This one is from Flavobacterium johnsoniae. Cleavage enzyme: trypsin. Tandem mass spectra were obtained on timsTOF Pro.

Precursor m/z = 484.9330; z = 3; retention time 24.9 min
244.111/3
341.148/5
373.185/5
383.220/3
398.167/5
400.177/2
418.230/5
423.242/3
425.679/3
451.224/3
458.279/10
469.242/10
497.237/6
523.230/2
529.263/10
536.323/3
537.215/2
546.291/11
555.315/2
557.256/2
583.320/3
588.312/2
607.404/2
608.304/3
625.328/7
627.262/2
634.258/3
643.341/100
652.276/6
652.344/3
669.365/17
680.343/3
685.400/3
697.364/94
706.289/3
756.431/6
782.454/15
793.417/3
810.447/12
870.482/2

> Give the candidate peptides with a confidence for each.
SRELPNLPQDGVK
How sure: 99%

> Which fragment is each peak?
  341.148 internal PQD
  373.185 b(3)
  398.167 internal PQDG
  418.230 y(4)
  469.242 b(4)-NH3
  497.237 internal PQDGV
  529.263 y(5)-NH3
  546.291 y(5)
  583.320 b(5)
  625.328 y(6)-H2O
  643.341 y(6)
  669.365 a(6)
  680.343 b(6)-NH3
  697.364 b(6)
  756.431 y(7)
  782.454 a(7)
  793.417 b(7)-NH3
  810.447 b(7)